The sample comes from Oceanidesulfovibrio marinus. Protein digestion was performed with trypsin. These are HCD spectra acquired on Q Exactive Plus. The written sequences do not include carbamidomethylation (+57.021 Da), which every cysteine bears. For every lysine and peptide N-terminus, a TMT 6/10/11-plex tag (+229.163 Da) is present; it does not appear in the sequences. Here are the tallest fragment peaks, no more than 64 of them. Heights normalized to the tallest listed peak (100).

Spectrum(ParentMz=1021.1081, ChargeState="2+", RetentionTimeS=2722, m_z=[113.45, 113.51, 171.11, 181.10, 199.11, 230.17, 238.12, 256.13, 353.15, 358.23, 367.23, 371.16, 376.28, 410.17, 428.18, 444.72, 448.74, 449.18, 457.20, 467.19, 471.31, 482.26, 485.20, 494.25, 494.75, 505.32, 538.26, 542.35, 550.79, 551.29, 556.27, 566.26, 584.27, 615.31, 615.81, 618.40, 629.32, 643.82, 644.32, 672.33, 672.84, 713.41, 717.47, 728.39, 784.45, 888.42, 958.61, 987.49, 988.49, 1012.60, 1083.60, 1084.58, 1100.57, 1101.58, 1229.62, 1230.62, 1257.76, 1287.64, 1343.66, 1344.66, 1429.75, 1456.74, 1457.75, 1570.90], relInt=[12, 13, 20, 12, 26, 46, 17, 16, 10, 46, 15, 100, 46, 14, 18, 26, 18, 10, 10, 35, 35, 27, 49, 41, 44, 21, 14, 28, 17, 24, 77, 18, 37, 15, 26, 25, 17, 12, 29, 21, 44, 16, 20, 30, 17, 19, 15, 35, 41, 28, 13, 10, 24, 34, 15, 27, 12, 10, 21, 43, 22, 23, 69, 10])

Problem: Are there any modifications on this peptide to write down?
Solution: No, none to report.

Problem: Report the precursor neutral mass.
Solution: Neutral mass: 2040.202 Da; formula: (m/z − 1.00728) × 2.

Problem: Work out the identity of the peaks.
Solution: y1 376.28, y2 505.32, y3 618.40, y4 717.47, y7 958.61, y10 1257.76, y14 1570.90, b1 358.23, b2 471.31, b3 542.35, b5 713.41, b6 784.45, b9 1083.60, p-NH3++ 1012.60, whole tag 230.17

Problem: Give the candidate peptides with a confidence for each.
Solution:
- QIAGNAGLEGAIVLEK	0.99

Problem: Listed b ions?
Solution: b1, b2, b3, b5, b6 and b9.